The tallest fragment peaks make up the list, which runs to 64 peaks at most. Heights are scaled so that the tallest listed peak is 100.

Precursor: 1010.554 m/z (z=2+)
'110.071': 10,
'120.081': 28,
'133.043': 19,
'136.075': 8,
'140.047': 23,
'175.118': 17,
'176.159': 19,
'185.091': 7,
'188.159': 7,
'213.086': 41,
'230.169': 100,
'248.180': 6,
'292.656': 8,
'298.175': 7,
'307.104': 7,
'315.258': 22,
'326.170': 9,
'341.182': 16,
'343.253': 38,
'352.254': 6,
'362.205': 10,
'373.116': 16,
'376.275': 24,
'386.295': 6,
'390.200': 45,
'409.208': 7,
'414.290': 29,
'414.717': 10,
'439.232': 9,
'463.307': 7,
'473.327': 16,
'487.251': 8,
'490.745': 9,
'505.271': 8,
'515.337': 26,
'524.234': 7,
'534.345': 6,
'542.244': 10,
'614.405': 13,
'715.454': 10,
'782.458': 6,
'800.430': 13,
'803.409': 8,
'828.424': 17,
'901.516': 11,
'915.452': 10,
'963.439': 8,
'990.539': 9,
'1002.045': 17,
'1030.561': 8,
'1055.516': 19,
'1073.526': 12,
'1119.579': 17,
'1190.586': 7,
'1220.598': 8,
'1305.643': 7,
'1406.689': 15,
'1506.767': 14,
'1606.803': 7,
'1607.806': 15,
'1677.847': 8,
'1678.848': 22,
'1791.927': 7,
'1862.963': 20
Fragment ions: [(133.043, "immonium C(cam)"), (175.118, "y1"), (230.169, "cleaved tag"), (315.258, "a1"), (343.253, "b1"), (386.295, "a2"), (414.290, "b2"), (505.271, "y5"), (515.337, "b3"), (614.405, "b4"), (715.454, "b5"), (901.516, "b7"), (990.539, "y9"), (1030.561, "b8"), (1119.579, "y10"), (1190.586, "b9"), (1305.643, "y12"), (1406.689, "y13"), (1606.803, "y15"), (1677.847, "y16")]
Assignment: (tmt)-LATVTADEC(cam)ILVSSVGR (confidence 0.99)
Modifications: a TMT 6/10/11-plex tag on the N-terminus and carbamidomethylation on C9
Matched intensity: 39%
Backbone bonds with an ion: 10 of 16
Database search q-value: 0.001
Source protein: Uncharacterized protein (NEMVEDRAFT_v1g213955, A7SL33)
Position in protein: 140-156
Precursor neutral mass: 2019.093 Da
Peptide ends: one end was not made by the enzyme
Residues the ladder does not order: A6-D7, I10-V12, S13-G16

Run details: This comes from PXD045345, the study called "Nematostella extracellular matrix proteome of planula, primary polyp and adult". Origin (species): Nematostella vectensis. Experimental condition: material: decellularized mesoglea (extracellular matrix). The peptides come from proteins digested with trypsin. Analysis was carried out on Q Exactive.